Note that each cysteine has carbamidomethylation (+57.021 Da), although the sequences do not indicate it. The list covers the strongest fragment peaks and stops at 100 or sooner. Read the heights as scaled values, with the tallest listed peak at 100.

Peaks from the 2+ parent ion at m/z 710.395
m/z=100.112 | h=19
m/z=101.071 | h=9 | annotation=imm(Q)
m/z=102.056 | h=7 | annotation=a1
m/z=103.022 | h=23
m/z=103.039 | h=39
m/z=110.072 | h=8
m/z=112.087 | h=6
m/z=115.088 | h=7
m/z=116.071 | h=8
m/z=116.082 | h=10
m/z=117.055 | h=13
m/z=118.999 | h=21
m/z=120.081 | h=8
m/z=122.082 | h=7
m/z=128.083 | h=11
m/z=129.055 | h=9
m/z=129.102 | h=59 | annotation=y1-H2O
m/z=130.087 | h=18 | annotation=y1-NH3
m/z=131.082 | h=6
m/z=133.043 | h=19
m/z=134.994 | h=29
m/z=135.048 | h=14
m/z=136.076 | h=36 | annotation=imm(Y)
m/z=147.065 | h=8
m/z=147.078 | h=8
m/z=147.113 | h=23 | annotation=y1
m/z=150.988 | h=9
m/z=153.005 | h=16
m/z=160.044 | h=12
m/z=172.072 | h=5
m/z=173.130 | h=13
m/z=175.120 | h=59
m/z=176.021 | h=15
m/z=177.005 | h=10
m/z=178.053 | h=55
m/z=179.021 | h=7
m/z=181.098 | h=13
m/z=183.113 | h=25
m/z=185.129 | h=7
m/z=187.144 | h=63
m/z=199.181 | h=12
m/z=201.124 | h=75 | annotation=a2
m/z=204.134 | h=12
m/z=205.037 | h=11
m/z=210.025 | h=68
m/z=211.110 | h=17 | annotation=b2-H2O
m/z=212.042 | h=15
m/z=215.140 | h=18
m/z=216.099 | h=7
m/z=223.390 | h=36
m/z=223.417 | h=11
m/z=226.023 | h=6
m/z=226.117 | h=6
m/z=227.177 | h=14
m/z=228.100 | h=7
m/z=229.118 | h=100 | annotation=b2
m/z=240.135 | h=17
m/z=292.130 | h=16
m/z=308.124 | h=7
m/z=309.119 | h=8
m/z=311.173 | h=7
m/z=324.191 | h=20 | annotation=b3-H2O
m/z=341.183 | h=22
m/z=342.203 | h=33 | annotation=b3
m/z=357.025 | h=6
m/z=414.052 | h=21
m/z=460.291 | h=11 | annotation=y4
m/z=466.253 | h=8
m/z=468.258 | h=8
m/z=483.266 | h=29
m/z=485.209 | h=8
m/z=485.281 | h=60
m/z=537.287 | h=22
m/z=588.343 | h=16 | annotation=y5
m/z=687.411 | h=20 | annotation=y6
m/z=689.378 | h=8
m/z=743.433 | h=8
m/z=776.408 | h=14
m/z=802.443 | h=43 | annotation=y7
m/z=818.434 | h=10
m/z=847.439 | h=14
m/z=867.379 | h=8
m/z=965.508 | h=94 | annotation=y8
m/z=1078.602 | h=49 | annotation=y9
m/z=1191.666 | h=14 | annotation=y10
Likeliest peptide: EVILYDVQQGKK
Confidence in the match: firm
Modifications: none | Elemental formula: C64H106N16O20 | Intensity explained: 37% | From protein: Coatomer subunit alpha (COP1, P53622) | Position in protein: 475-486 | Species: Saccharomyces cerevisiae | Neutral mass: 1418.775 Da | Order not shown by the fragments: E1-V2, Q9-K11

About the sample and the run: The study covers Chlamydomonas reinhardtii and Saccharomyces cerevisiae. The proteins underwent trypsin digestion. Instrument = Q Exactive HF. The peak lists were processed by MaxQuant, which moves fragments of known charge to their 1+ m/z.